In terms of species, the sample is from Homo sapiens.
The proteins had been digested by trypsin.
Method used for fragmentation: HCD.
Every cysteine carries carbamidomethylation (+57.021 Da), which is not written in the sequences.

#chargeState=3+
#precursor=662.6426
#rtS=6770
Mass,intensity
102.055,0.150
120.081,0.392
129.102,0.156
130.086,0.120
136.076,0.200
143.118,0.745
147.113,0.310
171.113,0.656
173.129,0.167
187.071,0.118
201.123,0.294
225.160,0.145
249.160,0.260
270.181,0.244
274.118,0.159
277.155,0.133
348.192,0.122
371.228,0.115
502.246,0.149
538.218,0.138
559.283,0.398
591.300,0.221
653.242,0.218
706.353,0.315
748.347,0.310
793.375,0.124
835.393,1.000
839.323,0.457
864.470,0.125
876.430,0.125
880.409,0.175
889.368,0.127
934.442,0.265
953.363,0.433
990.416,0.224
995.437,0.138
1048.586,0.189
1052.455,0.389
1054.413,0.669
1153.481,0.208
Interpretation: RISSDFEVGDSMASEEVK
Conf.: 0.99
Modified residues: none; Chemical formula: C82H132N22O33S; Calculated monoisotopic mass: 1984.9048 Da; Precursor mass error: +0.6 ppm; Explained intensity: 36%; Protein: Conserved oligomeric Golgi complex subunit 4 (COG4, Q9H9E3); Residues: 376-393; Organism: Homo sapiens
Interpreted peaks:
b7 835.393
b5 559.283
imm F 120.081
y10 1052.455
b6 706.353
y1 147.113
y5 591.300
y8 880.409
y1-H2O 129.102
imm E 102.055
y9 995.437
y7 793.375
y1-NH3 130.086